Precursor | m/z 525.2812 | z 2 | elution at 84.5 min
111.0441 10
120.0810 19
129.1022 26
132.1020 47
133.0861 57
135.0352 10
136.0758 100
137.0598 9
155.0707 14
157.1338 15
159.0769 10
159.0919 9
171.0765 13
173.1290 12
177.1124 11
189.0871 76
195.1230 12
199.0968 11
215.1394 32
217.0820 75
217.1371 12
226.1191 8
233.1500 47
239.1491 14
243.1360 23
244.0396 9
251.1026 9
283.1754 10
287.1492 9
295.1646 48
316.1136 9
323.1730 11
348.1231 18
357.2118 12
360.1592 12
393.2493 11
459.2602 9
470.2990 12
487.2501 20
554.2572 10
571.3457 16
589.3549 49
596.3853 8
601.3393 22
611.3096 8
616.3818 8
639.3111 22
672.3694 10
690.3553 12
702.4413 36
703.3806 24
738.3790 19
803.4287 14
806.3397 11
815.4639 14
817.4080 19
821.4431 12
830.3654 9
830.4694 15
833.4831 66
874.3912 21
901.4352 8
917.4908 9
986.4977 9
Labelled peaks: y1+ = 132.1020, y2+ = 233.1500, y5+ = 589.3549, y6+ = 702.4413, y7+ = 833.4831, b2+ = 217.0820, b3+ = 348.1231, b7+ = 817.4080, y2-H2O+ = 215.1394, y5-H2O+ = 571.3457, y7-H2O+ = 815.4639, b8-NH3+ = 901.4352, a2+ = 189.0871, int IDK = 357.2118, int MID = 360.1592, int IDKL = 470.2990
Ranked matches:
1. SEMIDKLTL 0.99
Modified residues: none | Elemental formula: C45H80N10O16S | Calculated monoisotopic mass: 1048.5474 Da | Explained intensity: 41% | Bond coverage: 5 of 8 | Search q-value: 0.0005 | Order not fixed by the main ion series: S1-E2, D5-L7

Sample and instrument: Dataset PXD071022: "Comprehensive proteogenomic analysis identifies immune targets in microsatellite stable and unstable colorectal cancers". The sample under study is from Homo sapiens. The sample: material: primary tumor tissue (colon); clinical group: colorectal adenocarcinoma; extract: HLA class I peptides (W6/32 immunoprecipitation). The peptides were not produced by a protease digestion step. The instrument in this experiment was Orbitrap Ascend.